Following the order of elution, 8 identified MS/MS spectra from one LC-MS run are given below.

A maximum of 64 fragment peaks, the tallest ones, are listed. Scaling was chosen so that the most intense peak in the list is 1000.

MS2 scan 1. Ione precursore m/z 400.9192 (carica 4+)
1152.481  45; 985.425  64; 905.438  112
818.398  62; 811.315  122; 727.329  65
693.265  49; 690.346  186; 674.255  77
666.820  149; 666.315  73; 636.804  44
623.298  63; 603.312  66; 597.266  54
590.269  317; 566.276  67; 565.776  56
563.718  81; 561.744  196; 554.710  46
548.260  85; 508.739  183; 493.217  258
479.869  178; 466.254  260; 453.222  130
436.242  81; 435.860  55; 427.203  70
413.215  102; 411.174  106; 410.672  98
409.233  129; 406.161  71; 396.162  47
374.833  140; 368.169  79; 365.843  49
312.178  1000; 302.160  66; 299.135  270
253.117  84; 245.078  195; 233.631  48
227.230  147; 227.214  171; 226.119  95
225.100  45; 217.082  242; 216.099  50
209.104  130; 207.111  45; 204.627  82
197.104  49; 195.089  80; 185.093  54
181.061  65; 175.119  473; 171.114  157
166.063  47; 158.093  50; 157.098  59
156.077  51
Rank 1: YDEAHGNSHYDHR, 99%
Modifications: none
Backbone bonds with an ion: 9 of 12
Source protein: Heterogeneous nuclear ribonucleoprotein U-like 1 (hnrnpul1, Q6NUT5)
Location: 165-177
Organism: Danio rerio
Observed mass: 1599.648 Da
Order taken from the database: D2-E3, G6-S8
Marked peaks: 175.119 = y1, 312.178 = y2, 427.203 = y3, 590.269 = y4, 727.329 = y5, 985.425 = y8, 493.217 = y8²⁺, 561.744 = y9²⁺, 374.833 = y9³⁺, 597.266 = y10²⁺, 299.135 = y10⁴⁺, 479.869 = y12³⁺, 158.093 = y1-NH3, 396.162 = internal HGNS

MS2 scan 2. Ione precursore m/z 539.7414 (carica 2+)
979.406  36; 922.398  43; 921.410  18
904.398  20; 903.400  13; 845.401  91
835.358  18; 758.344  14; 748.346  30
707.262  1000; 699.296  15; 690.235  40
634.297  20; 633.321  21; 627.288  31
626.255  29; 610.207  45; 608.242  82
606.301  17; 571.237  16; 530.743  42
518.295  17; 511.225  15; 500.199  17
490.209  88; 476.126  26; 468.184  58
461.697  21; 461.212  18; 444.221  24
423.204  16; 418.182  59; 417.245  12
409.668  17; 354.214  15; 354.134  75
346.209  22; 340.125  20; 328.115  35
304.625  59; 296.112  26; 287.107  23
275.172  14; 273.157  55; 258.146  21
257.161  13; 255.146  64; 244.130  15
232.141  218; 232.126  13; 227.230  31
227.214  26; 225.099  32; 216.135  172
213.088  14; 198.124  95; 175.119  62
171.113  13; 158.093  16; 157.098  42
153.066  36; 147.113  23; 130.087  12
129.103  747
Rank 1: VGSKPC[+45.9877]NDGR, 90%
Source protein: Uncharacterized protein si:dkey-88l16.3 isoform X1 (si:dkey-88l16.3, A0AC58GLH5)
Organism: Danio rerio
Observed mass: 1077.468 Da
Marked peaks: 175.119 = y1, 232.141 = y2, 461.212 = y4, 610.207 = y5, 707.262 = y6, 354.134 = y6²⁺, 835.358 = y7, 418.182 = y7²⁺, 922.398 = y8, 461.697 = y8²⁺, 979.406 = y9, 490.209 = y9²⁺, 157.098 = b2, 244.130 = b3, 158.093 = y1-NH3, 690.235 = y6-NH3, 409.668 = y7-NH3²⁺, 354.214 = b4-H2O, 129.103 = a2, 216.135 = a3, 530.743 = prec-H2O²⁺, 255.146 = internal GSK-H2O, 273.157 = internal GSK, 476.126 = internal PC[+45.9877]ND
Probable second peptide in the scan: HSDQASM[+15.9949]PDDTAAQK/3 at m/z 539.90, with 147.113 = y1, 225.099 = b2, 275.172 = y2, 340.125 = b3, 346.209 = y3, 417.245 = y4, 468.184 = b4, 518.295 = y5, 626.255 = b6, 633.321 = y6, 748.346 = y7, 845.401 = y8

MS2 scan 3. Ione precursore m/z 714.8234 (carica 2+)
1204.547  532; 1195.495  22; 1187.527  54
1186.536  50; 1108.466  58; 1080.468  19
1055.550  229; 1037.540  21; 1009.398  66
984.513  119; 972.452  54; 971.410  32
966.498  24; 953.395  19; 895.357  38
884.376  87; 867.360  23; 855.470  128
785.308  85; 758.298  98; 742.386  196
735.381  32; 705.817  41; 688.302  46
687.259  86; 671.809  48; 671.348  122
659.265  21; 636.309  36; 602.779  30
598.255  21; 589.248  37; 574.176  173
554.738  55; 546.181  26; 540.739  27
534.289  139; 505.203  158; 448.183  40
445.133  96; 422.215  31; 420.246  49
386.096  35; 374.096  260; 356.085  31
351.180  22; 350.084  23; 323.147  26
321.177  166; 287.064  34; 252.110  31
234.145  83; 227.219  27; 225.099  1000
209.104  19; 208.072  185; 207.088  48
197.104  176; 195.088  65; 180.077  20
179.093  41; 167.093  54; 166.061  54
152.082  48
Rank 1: SHC[+45.9877]AEIAHNVSSK, 90%
Source protein: 60S ribosomal protein L32 (rpl32, Q24JV1)
Location: 94-106
Organism: Danio rerio
Observed mass: 1427.632 Da
Marked peaks: 234.145 = y2, 321.177 = y3, 420.246 = y4, 534.289 = y5, 671.348 = y6, 742.386 = y7, 855.470 = y8, 984.513 = y9, 1055.550 = y10, 1204.547 = y11, 602.779 = y11²⁺, 225.099 = b2, 374.096 = b3, 445.133 = b4, 574.176 = b5, 687.259 = b6, 758.298 = b7, 895.357 = b8, 448.183 = b8²⁺, 1009.398 = b9, 505.203 = b9²⁺, 1108.466 = b10, 554.738 = b10²⁺, 1195.495 = b11, 598.255 = b11²⁺, 966.498 = y9-H2O, 1037.540 = y10-H2O, 1186.536 = y11-H2O, 1187.527 = y11-NH3, 207.088 = b2-H2O, 356.085 = b3-H2O, 589.248 = b11-H2O²⁺, 197.104 = a2, 546.181 = a5, 659.265 = a6, 867.360 = a8, 1080.468 = a10, 705.817 = prec-H2O²⁺, 209.104 = internal AH, 252.110 = internal HN, 287.064 = internal HC[+45.9877], 323.147 = internal AHN, 350.084 = internal C[+45.9877]AE, 351.180 = internal HNV, 422.215 = internal AHNV

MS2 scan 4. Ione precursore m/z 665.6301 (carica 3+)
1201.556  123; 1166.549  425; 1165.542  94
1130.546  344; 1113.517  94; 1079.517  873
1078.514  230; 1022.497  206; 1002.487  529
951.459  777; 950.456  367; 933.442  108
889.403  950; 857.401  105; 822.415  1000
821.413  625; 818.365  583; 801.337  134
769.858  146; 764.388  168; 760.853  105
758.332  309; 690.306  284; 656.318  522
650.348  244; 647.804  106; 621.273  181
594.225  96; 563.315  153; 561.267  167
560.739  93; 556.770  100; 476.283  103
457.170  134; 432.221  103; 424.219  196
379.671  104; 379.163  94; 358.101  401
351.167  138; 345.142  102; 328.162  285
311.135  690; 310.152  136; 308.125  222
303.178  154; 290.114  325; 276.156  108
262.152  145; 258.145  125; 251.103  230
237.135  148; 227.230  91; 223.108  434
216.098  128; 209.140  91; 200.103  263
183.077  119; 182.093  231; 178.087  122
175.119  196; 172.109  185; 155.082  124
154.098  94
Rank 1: AC[+45.9877]HVHTVDQTVHTDEEK, 90%
Source protein: Enolase-phosphatase E1 (enoph1, Q6GMI7)
Location: 72-88
Organism: Danio rerio
Observed mass: 1993.868 Da
Marked peaks: 276.156 = y2, 621.273 = y5, 758.332 = y6, 379.671 = y6²⁺, 857.401 = y7, 769.858 = y13²⁺, 358.101 = b3, 457.170 = b4, 594.225 = b5, 258.145 = y2-H2O, 760.853 = y13-H2O²⁺, 560.739 = b10-H2O²⁺
Probable second peptide in the scan: YSGAEGNSSTLSR/2 at m/z 664.81, with 175.119 = y1, 251.103 = b2, 262.152 = y2, 308.125 = b3, 379.163 = b4, 476.283 = y4, 563.315 = y5, 650.348 = y6, 764.388 = y7, 821.413 = y8, 950.456 = y9, 1078.514 = y11, 1165.542 = y12

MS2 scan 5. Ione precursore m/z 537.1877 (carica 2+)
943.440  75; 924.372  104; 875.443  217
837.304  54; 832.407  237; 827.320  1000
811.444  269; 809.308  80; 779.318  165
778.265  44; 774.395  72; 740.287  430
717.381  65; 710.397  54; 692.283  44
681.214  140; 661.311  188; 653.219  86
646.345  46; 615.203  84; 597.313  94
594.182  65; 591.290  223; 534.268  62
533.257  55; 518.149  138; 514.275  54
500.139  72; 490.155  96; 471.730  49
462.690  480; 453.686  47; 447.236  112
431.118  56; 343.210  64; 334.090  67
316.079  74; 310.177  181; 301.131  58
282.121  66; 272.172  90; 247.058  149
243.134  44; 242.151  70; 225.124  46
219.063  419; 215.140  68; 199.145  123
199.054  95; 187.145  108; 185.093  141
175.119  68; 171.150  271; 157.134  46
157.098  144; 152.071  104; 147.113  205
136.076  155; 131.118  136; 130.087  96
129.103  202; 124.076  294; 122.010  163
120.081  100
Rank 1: C[+45.9877]PSC[+45.9877]GSHYK, 90%
Observed mass: 1072.361 Da
Marked peaks: 147.113 = y1, 310.177 = y2, 447.236 = y3, 534.268 = y4, 591.290 = y5, 740.287 = y6, 827.320 = y7, 924.372 = y8, 462.690 = y8²⁺, 247.058 = b2, 334.090 = b3, 129.103 = y1-H2O, 130.087 = y1-NH3, 809.308 = y7-H2O, 453.686 = y8-H2O²⁺, 316.079 = b3-H2O, 122.010 = a1, 219.063 = a2, 157.098 = internal PS-CO, 185.093 = internal PS, 282.121 = internal GSH, 301.131 = internal HY, 431.118 = internal C[+45.9877]GSH, 615.203 = internal PSC[+45.9877]GSH, 136.076 = imm. Y
Probable second peptide in the scan: LQDALEEQK/2 at m/z 537.28, with 242.151 = b2, 533.257 = y4, 646.345 = y5, 717.381 = y6, 832.407 = y7

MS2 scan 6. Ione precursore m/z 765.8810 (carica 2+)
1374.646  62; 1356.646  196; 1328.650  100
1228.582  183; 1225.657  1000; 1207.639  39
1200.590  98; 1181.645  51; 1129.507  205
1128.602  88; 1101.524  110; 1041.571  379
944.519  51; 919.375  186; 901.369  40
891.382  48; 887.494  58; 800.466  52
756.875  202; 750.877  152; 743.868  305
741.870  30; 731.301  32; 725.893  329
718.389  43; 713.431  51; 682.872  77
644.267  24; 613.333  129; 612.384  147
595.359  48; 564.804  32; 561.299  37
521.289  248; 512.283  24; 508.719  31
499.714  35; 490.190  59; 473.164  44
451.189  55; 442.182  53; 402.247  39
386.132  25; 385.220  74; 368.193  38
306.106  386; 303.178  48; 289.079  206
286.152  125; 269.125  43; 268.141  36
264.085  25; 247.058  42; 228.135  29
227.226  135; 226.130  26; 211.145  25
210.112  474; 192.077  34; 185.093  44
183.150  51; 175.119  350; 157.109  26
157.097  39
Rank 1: C[+45.9877]RPSPGSSTPIVQR, 90%
Source protein: Caprin-2 (caprin2, Q5RJ80)
Location: 452-465
Organism: Danio rerio
Observed mass: 1529.747 Da
Marked peaks: 175.119 = y1, 303.178 = y2, 402.247 = y3, 612.384 = y5, 713.431 = y6, 800.466 = y7, 887.494 = y8, 944.519 = y9, 1041.571 = y10, 521.289 = y10²⁺, 1128.602 = y11, 564.804 = y11²⁺, 1225.657 = y12, 613.333 = y12²⁺, 306.106 = b2, 490.190 = b4, 644.267 = b6, 731.301 = b7, 919.375 = b9, 508.719 = b10²⁺, 1129.507 = b11, 1228.582 = b12, 1356.646 = b13, 157.109 = y1-H2O, 286.152 = y2-NH3, 385.220 = y3-NH3, 595.359 = y5-NH3, 512.283 = y10-H2O²⁺, 1207.639 = y12-H2O, 682.872 = y13-NH3²⁺, 289.079 = b2-NH3, 386.132 = b3-NH3, 473.164 = b4-NH3, 901.369 = b9-H2O, 451.189 = b9-H2O²⁺, 499.714 = b10-H2O²⁺, 891.382 = a9, 1101.524 = a11, 1200.590 = a12, 1328.650 = a13, 756.875 = prec-H2O²⁺, 157.097 = internal PS-CO, 183.150 = internal PI-CO, 185.093 = internal PS, 211.145 = internal PI, 228.135 = internal VQ

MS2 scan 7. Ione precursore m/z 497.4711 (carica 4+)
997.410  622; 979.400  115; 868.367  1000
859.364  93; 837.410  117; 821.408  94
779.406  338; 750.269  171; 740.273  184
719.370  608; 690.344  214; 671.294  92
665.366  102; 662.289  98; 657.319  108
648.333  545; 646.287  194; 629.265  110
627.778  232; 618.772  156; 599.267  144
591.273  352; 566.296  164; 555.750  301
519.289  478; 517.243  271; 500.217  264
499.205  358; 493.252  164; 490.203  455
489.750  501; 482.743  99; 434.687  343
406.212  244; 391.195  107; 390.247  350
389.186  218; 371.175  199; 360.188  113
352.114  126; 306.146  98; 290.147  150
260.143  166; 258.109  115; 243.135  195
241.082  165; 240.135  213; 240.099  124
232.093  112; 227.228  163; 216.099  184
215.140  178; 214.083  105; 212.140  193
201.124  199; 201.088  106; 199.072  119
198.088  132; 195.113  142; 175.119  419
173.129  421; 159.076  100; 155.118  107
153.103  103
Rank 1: KMEQESGSLEC[+45.9877]AEESRK, 90%
Source protein: Myosin-9 isoform X1 (myh9b, A0AC58J082)
Location: 1375-1391
Organism: Danio rerio
Observed mass: 1985.855 Da
Marked peaks: 390.247 = y3, 519.289 = y4, 648.333 = y5, 719.370 = y6, 360.188 = y6²⁺, 868.367 = y7, 434.687 = y7²⁺, 997.410 = y8, 499.205 = y8²⁺, 555.750 = y9²⁺, 599.267 = y10²⁺, 627.778 = y11²⁺, 671.294 = y12²⁺, 260.143 = b2, 389.186 = b3, 517.243 = b4, 646.287 = b5, 979.400 = y8-H2O, 490.203 = y8-H2O²⁺, 618.772 = y11-H2O²⁺, 662.289 = y12-H2O²⁺, 371.175 = b3-H2O, 500.217 = b4-NH3, 629.265 = b5-NH3, 859.364 = b8-H2O, 173.129 = internal SL-CO, 201.088 = internal AE, 201.124 = internal SL, 214.083 = internal SGS-H2O, 215.140 = internal LE-CO, 232.093 = internal SGS, 240.099 = internal EQ-H2O, 243.135 = internal LE, 258.109 = internal EQ

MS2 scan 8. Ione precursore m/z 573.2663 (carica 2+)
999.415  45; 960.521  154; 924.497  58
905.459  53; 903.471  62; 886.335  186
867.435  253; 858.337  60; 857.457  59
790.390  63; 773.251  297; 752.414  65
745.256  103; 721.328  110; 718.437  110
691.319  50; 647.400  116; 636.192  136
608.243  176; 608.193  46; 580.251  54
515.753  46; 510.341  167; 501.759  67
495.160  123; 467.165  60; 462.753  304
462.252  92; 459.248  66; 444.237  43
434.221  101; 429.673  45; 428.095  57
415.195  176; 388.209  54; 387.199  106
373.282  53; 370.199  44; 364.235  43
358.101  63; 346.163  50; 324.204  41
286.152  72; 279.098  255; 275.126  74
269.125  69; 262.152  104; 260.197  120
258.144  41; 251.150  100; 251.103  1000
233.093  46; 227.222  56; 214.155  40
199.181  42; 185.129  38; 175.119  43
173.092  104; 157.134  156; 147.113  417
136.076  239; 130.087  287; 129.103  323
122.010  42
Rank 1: DYC[+45.9877]AHHLIK, 90%
Source protein: NADH dehydrogenase [ubiquinone] 1 beta subcomplex subunit 7 (ndufb7, Q6P6E5)
Location: 57-65
Organism: Danio rerio
Observed mass: 1144.518 Da
Marked peaks: 147.113 = y1, 260.197 = y2, 373.282 = y3, 510.341 = y4, 647.400 = y5, 324.204 = y5²⁺, 718.437 = y6, 867.435 = y7, 434.221 = y7²⁺, 515.753 = y8²⁺, 279.098 = b2, 428.095 = b3, 636.192 = b5, 773.251 = b6, 886.335 = b7, 999.415 = b8, 129.103 = y1-H2O, 130.087 = y1-NH3, 251.103 = a2, 608.193 = a5, 745.256 = a6, 858.337 = a7, 251.150 = internal HL, 275.126 = internal HH, 346.163 = internal AHH, 358.101 = internal C[+45.9877]AH, 364.235 = internal HLI, 388.209 = internal HHL, 459.248 = internal AHHL, 495.160 = internal C[+45.9877]AHH, 136.076 = imm. Y

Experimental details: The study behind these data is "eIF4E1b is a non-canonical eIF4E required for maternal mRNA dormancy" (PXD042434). This one is from Danio rerio. Proteins were cut into peptides with trypsin. Fragmentation | HCD.